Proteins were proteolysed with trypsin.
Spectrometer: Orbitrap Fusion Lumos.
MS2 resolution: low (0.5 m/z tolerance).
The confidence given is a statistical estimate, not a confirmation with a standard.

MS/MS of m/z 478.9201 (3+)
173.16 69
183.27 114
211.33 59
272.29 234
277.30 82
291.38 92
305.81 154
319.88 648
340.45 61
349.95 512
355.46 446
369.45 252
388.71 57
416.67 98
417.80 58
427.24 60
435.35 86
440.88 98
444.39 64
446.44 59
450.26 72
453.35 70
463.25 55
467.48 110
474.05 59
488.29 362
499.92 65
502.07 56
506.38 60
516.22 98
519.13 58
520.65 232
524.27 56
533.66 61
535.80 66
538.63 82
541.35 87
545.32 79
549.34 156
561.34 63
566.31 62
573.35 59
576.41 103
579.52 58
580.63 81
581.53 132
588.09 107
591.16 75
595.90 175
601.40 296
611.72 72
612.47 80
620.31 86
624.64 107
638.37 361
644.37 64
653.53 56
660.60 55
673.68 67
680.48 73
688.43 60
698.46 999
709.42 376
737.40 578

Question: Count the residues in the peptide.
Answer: It has 13 residues.

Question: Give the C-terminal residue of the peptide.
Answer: R (arginine).

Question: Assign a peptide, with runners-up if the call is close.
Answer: SAREHGVPLSEPR
ID confidence: 99%

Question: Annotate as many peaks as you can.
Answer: {"y(2)": 272.29, "y(4)": 488.29, "y(5)": 601.40, "y(6)": 698.46, "y(6)++": 349.95, "b(5)++": 291.38, "b(6)": 638.37, "b(6)++": 319.88, "b(7)": 737.40, "b(7)++": 369.45, "y(6)-H2O": 680.48, "b(4)-NH3": 427.24, "b(6)-H2O": 620.31}

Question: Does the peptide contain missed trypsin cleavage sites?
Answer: Cleavage was missed after R3, for a total of 1.